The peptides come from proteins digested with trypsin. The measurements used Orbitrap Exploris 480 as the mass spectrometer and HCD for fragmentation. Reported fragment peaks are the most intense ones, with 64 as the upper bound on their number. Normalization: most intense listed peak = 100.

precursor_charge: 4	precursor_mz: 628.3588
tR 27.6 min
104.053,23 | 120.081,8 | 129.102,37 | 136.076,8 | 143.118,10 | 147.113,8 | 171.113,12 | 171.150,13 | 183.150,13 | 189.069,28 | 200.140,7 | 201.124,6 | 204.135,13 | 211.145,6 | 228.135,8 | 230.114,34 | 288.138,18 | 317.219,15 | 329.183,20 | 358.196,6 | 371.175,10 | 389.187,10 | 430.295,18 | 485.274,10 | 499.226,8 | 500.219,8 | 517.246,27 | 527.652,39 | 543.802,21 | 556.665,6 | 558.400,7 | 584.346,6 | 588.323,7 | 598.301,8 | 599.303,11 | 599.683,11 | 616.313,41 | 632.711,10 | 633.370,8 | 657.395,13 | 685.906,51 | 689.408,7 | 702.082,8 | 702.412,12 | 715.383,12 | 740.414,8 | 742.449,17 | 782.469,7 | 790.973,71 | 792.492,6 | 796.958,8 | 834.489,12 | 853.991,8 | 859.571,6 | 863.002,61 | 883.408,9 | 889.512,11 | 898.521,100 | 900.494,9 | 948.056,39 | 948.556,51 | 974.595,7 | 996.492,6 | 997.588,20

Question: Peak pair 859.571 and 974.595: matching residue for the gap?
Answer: The gap equals 115.024 and corresponds to aspartate (D), which has a residue mass of 115.027.

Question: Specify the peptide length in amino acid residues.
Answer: It contains 25 residues.

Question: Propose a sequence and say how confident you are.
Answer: MGVTQVVAGSPIGPNKDTSIKLIGK - near certain, 99%

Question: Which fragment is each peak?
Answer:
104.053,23 Imm-M | 120.081,8 unassigned | 129.102,37 y1-H2O | 136.076,8 unassigned | 143.118,10 int(VA-CO) | 147.113,8 y1 | 171.113,12 int(VA) | 171.150,13 unassigned | 183.150,13 int(PI-CO) | 189.069,28 b2 | 200.140,7 int(QV-CO) | 201.124,6 int(VT) | 204.135,13 y2 | 211.145,6 int(PI) | 228.135,8 int(QV) | 230.114,34 int(TQ) | 288.138,18 b3 | 317.219,15 y3 | 329.183,20 int(VTQ) | 358.196,6 unassigned | 371.175,10 b4-H2O | 389.187,10 b4 | 430.295,18 unassigned | 485.274,10 unassigned | 499.226,8 unassigned | 500.219,8 b5-NH3 | 517.246,27 b5 | 527.652,39 y15+++ | 543.802,21 unassigned | 556.665,6 y16+++ | 558.400,7 y5 | 584.346,6 unassigned | 588.323,7 a6 | 598.301,8 b6-H2O | 599.303,11 unassigned | 599.683,11 unassigned | 616.313,41 b6 | 632.711,10 unassigned | 633.370,8 unassigned | 657.395,13 y12++ | 685.906,51 y13++ | 689.408,7 unassigned | 702.082,8 unassigned | 702.412,12 unassigned | 715.383,12 b7 | 740.414,8 unassigned | 742.449,17 y14++ | 782.469,7 y15-NH3++ | 790.973,71 y15++ | 792.492,6 unassigned | 796.958,8 unassigned | 834.489,12 y16++ | 853.991,8 y17-H2O++ | 859.571,6 y8 | 863.002,61 y17++ | 883.408,9 unassigned | 889.512,11 y18-H2O++ | 898.521,100 y18++ | 900.494,9 unassigned | 948.056,39 y19++ | 948.556,51 y19++ 13C | 974.595,7 y9 | 996.492,6 unassigned | 997.588,20 y20++

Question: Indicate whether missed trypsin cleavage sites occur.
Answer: Uncut after K16 and K21; total 2.

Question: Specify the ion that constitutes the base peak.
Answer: You are looking at y18++ at m/z 898.521, which corresponds to the last 18 residues (AGSPIGPNKDTSIKLIGK), charge 2+.